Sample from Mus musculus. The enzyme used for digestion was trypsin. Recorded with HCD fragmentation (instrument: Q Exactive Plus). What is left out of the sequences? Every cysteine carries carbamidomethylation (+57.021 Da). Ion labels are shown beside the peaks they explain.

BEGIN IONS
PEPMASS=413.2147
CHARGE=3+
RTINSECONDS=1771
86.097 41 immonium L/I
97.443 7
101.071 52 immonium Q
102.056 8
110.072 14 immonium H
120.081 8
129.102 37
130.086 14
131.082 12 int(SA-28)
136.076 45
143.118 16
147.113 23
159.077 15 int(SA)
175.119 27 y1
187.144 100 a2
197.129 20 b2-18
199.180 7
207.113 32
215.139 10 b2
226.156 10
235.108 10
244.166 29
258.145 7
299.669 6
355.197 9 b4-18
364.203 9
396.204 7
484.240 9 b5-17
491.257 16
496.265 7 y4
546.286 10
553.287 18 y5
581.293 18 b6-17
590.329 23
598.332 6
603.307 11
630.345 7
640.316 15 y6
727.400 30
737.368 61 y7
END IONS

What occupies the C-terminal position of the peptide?
Arginine (R)

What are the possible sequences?
TISAQPSGPSHR 99%

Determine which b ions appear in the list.
b2.

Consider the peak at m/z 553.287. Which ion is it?
mz=553.287; ion=y5; description=the last 5 residues (GPSHR), charge 1+